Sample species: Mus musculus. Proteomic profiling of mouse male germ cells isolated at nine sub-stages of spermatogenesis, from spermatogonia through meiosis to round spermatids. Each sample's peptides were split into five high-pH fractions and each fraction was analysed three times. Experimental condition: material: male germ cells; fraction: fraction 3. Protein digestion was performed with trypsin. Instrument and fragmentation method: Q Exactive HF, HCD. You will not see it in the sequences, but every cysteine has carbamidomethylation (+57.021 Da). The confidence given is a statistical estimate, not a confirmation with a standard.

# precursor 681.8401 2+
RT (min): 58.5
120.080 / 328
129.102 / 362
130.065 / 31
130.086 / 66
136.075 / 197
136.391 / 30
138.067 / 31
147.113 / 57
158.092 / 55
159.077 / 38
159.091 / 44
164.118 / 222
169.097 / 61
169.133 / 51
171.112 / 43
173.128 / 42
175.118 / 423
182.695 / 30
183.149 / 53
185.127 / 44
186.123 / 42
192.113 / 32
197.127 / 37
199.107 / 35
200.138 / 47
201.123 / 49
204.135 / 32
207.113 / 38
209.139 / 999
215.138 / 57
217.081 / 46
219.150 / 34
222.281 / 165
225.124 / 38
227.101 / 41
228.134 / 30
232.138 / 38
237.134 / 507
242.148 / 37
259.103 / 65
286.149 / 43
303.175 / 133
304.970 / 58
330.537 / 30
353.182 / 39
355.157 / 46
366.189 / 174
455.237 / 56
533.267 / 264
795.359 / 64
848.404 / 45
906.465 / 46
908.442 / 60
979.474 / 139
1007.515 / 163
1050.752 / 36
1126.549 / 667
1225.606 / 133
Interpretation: HVFAIFN(+0.98)TEQR (low); or HVFALFN(+0.98)TEQR (very low)
The I/L forms fit the peaks equally well.
Neutral mass: 1361.666 Da
Annotated peaks, taking the likeliest candidate:
immonium F: 120.080
y1-NH3: 158.092
y1: 175.118
int(AI): 185.127
a2: 209.139
int(N(+0.98)T): 217.081
b2: 237.134
y2-NH3: 286.149
y2: 303.175
b3-H2O: 366.189
b4: 455.237
y4: 533.267
y6: 795.359
y7: 908.442
y8: 979.474
y9: 1126.549
y10: 1225.606